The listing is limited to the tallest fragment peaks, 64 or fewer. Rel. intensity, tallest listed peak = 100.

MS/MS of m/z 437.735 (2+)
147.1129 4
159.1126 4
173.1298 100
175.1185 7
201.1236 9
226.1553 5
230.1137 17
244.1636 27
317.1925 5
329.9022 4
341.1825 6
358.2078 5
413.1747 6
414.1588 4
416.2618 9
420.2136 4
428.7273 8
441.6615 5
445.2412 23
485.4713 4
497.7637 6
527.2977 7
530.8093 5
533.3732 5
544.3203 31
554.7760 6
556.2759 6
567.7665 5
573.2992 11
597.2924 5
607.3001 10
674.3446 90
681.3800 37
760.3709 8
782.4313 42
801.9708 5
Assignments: 147.1129: y1, 173.1298: a2, 201.1236: b2, 226.1553: y2-H2O, 230.1137: int TQ, 244.1636: y2, 341.1825: y3-NH3, 358.2078: y3, 428.7273: prec-H2O(2+), 445.2412: y4, 556.2759: y5-NH3, 573.2992: y5, 674.3446: y6
Top hit: SLTQSNPK
Match probability: 99%
Alternative assignments: none close
Modified residues: none; Cleavages seen: 6 of 7; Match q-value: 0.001; Neutral mass: 873.455 Da; Order not shown by the fragments: S1-L2
Likely interfering peptide: VSDTQTHQVAAR, charge 3, m/z 438.22; its peaks: 175.1185: y1, 317.1925: y3, 416.2618: y4, 544.3203: y5, 681.3800: y6, 782.4313: y7

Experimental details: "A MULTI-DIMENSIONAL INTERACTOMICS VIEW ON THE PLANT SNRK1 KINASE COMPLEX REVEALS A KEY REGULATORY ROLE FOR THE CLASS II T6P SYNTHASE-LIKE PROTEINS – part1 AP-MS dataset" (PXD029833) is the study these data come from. The sample was obtained from Arabidopsis thaliana. Proteins were cut into peptides with trypsin.